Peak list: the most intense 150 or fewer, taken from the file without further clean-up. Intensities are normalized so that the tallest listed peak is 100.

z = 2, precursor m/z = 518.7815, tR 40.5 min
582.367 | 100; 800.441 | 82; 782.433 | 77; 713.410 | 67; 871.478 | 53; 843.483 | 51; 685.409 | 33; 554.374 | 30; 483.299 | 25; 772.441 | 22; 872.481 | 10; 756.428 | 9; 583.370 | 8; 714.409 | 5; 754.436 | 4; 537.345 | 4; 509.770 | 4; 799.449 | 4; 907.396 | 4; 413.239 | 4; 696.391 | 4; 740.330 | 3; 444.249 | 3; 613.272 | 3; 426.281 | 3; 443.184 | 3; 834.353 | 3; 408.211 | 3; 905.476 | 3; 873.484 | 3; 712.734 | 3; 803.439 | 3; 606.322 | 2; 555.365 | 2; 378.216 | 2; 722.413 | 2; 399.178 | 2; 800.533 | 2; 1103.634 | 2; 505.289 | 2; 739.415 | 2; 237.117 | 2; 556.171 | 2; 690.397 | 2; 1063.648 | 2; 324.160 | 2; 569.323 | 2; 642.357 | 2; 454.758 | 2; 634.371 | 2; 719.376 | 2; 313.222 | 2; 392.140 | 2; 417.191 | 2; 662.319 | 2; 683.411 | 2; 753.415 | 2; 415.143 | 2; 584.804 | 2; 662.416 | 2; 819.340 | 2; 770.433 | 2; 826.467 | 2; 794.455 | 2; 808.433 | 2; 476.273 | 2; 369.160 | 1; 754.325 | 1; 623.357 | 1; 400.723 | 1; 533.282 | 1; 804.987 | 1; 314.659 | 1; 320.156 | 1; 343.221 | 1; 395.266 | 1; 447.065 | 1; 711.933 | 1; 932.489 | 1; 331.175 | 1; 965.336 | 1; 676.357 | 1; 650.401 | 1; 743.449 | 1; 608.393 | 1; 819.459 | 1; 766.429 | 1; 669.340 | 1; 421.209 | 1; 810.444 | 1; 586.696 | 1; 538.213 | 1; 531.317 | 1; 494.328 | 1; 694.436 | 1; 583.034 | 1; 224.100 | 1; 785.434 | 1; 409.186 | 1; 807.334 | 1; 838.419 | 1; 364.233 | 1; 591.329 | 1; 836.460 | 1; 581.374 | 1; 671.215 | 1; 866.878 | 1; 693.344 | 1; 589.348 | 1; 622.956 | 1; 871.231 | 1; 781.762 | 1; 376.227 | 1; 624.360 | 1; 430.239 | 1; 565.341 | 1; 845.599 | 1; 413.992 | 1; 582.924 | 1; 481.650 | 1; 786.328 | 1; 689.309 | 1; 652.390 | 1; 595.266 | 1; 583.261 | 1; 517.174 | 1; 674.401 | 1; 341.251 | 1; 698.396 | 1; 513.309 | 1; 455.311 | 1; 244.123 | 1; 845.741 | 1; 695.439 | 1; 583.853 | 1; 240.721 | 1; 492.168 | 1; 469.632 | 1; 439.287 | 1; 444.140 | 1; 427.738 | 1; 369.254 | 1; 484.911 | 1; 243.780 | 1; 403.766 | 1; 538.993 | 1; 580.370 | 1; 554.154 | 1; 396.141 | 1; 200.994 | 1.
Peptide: RVLGGVMSAF, probability 99%
PTMs: none; Chemical formula: C46H77N13O12S; Calculated mass: 1035.5535 Da; Precursor mass error: -4.9 ppm; Taxon: Homo sapiens; Measured neutral mass: 1035.548 Da
Annotation: 237.117 y2+ | 324.160 y3+ | 369.254 b3+ | 426.281 b4+ | 483.299 b5+ | 582.367 b6+ | 713.410 b7+ | 800.441 b8+ | 400.723 b8++ | 871.478 b9+ | 565.341 b6-NH3+ | 696.391 b7-NH3+ | 782.433 b8-H2O+ | 427.738 b9-NH3++ | 455.311 a5+ | 554.374 a6+ | 685.409 a7+ | 772.441 a8+ | 843.483 a9+ | 509.770 precursor-H2O++ | 714.409 b7+ iso1 | 872.481 b9+ iso1 | 873.484 b9+ iso2

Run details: The sample analysed here came from Homo sapiens. Recorded for this sample: material: pleural effusion cells; clinical group: epithelioid malignant pleural mesothelioma; extract: HLA class I peptides (W6/32 immunoprecipitation). These are peptides measured without any protease digest. Instrument used: Bruker Daltonics timsTOF series.